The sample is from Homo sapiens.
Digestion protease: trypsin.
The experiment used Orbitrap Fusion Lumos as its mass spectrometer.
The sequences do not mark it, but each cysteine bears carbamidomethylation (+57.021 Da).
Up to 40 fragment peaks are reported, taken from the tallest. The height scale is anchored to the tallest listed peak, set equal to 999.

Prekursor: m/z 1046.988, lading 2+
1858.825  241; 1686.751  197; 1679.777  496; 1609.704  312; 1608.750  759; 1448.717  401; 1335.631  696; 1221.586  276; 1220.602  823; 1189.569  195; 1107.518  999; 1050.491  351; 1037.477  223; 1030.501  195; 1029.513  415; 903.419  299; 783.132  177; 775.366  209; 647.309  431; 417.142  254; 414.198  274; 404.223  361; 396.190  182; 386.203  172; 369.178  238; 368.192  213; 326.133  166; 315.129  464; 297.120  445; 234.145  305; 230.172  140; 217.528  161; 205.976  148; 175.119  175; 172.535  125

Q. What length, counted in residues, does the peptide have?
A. It has 19 residues.

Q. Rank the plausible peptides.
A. EANVACLDLGFQQGADTQR
Reliability: 99%

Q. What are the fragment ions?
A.
y1	175.119
y3	404.223
y6	647.309
y7	775.366
y8	903.419
y9	1050.491
y10	1107.518
y11	1220.602
y12	1335.631
y13	1448.717
y14	1608.750
y15	1679.777
b3	315.129
b4	414.198
b3-18	297.120
b4-18	396.190
a4	386.203

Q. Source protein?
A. Complement factor I (CFI, P05156), residues 149 to 167.

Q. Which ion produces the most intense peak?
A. The peak at m/z 1107.518 is the ion y10, which here means the last 10 residues (GFQQGADTQR), charge 1+.

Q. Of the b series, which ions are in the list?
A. b3 and b4.